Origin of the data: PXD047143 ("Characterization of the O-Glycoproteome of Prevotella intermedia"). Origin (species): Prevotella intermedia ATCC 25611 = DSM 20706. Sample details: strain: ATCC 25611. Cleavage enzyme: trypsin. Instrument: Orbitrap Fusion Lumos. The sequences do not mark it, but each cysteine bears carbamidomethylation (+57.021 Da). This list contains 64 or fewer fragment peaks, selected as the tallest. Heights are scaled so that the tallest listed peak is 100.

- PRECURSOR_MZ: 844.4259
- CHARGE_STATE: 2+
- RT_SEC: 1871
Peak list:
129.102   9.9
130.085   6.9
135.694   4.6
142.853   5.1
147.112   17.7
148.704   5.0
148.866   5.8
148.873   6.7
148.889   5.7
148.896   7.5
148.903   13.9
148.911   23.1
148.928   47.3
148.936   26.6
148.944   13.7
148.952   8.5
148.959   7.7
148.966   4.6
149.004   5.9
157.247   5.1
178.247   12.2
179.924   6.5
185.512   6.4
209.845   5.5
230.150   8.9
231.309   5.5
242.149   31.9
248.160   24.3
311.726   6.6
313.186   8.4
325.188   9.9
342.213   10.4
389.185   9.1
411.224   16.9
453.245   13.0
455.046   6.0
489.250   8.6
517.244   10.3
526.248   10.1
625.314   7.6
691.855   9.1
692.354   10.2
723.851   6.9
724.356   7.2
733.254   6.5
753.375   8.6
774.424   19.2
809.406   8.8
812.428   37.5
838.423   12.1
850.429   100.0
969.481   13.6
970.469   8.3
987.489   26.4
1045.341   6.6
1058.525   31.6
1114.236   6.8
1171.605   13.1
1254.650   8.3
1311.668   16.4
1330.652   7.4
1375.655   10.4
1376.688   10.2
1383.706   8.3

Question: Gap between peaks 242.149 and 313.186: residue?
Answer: Spacing 71.037 -> alanine (A), residue mass 71.037.

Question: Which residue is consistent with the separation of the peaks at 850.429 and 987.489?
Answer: The gap amounts to 137.060; the matching residue is histidine (H) at residue mass 137.059.

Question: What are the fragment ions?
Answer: y1-H2O = 129.102, y1-NH3 = 130.085, y1 = 147.112, y2-H2O = 230.150, b3 = 242.149, y2 = 248.160, b4 = 313.186, PQV internal = 325.188, IAGM(+15.99) internal = 389.185, y3 = 411.224, b6-CH4SO = 453.245, a6 = 489.250, b6 = 517.244, y4 = 526.248, y5 = 625.314, y13-CH4SO++ = 691.855, y13-CH4SO++ iso1 = 692.354, y13++ = 723.851, y13++ iso1 = 724.356, y6 = 753.375, b9-CH4SO = 774.424, precursor-CH4SO++ = 812.428, b9 = 838.423, y7 = 850.429, y8-H2O = 969.481, y8-NH3 = 970.469, y8 = 987.489, y9 = 1058.525, y10 = 1171.605, y11-CH4SO = 1254.650, y12-CH4SO = 1311.668, y12 = 1375.655, b14-CH4SO = 1376.688

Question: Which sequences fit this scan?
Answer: AGIAGM(+15.99)IAHPQVDYTK, 0.99

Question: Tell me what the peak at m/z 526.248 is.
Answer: The peak at m/z 526.248 is y4: the last 4 residues (DYTK), charge 1+.

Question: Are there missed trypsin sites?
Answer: None.

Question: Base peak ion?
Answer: At m/z 850.429 the ion is y7, which denotes the last 7 residues (PQVDYTK), charge 1+.